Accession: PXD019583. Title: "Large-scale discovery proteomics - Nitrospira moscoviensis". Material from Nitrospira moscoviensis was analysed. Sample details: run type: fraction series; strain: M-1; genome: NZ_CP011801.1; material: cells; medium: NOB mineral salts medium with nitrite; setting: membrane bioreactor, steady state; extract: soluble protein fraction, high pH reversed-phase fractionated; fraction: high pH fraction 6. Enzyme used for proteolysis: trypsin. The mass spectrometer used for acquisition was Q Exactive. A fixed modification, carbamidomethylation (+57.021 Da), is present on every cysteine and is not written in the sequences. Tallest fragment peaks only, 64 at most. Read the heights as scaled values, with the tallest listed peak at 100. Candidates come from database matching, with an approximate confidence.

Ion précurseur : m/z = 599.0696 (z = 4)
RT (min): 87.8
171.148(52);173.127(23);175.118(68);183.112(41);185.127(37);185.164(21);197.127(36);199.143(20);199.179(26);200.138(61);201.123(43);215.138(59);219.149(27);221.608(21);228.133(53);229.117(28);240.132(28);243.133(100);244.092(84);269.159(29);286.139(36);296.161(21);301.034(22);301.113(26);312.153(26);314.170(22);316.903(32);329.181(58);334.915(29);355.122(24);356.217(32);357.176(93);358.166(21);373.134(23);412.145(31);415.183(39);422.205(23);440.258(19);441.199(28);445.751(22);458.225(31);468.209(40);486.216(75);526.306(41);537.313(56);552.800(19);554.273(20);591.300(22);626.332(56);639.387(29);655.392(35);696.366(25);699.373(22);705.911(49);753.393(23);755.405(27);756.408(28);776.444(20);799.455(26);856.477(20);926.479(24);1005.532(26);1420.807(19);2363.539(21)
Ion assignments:
ion	m/z
y1 +R	175.118
y4 +HIT	526.306
y5 +L	639.387
y6 +H	776.444
y7^2 +N	445.751
y8 +D	1005.532
y9^2 +V	552.800
y10^2 +F	626.332
y16^2	926.479
b2 +NL	228.133
y13-17^2	753.393
a2	200.138
Putative peptide: NLLNSTDIATVFVDNHLHITR
Chance of being right: 0.99
Also possible: nothing close
Modifications: none
Elemental formula: C105H169N31O33
Monoisotopic mass: 2392.2499 Da
Matched intensity: 20%
Backbone bonds with an ion: 10 of 20
Taxon: Nitrospira moscoviensis
Residues whose order the peaks leave open: N1-L2, L3-S5, T6-V11, H18-T20